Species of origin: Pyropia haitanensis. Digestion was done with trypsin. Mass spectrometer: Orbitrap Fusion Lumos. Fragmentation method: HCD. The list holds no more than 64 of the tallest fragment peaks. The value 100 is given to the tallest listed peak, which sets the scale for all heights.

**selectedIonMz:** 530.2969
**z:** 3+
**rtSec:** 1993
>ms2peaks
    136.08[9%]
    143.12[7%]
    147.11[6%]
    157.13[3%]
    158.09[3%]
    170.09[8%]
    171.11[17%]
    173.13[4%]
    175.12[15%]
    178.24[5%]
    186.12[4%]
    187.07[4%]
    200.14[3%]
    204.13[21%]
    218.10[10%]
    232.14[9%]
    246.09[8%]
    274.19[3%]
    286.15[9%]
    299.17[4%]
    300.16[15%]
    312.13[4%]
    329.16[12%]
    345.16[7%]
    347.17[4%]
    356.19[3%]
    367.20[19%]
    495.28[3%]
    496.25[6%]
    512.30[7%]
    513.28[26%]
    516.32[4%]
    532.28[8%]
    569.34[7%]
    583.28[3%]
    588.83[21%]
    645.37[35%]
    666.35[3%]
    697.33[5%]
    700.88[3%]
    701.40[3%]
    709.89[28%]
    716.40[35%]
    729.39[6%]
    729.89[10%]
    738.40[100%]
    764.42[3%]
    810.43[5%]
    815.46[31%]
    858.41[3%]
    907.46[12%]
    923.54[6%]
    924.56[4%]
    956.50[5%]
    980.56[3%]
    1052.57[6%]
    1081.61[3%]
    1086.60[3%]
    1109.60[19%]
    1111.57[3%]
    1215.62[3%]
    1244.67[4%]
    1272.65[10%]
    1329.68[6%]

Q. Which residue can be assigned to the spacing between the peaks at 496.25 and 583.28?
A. Observed 87.03, residue mass 87.03, matched to serine (S).

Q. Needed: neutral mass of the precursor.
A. Taking the proton mass 1.00728 off the m/z and then multiplying by 3 gives 1587.869 Da.

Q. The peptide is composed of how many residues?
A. Residues: 14.

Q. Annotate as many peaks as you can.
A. 136.08 (imm(Y)); 143.12 (a2); 147.11 (y1); 171.11 (b2); 186.12 (y2-H2O); 187.07 (internal GE); 204.13 (y2); 300.16 (b3); 367.20 (y3); 496.25 (y4); 532.28 (y9(2+)); 583.28 (y5); 588.83 (y10(2+)); 645.37 (y11(2+)); 697.33 (y6); 700.88 (y12-H2O(2+)); 709.89 (y12(2+)); 729.39 (y13-H2O(2+)); 729.89 (y13-NH3(2+)); 738.40 (y13(2+)); 907.46 (y8)

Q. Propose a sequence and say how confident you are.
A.
1) LGEILRPLNSEYGK, probability 99%

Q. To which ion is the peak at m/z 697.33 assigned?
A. Identity of m/z 697.33: y6 - the last 6 residues (NSEYGK), charge 1+.

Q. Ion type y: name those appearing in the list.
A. y1, y2, y3, y4, y5, y6, y8, y9, y10, y11, y12 and y13.

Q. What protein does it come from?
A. Photosystem II reaction center protein H (psbH, Q1XDG1, Pyropia yezoensis), residues 7 to 20.

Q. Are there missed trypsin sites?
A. It has none.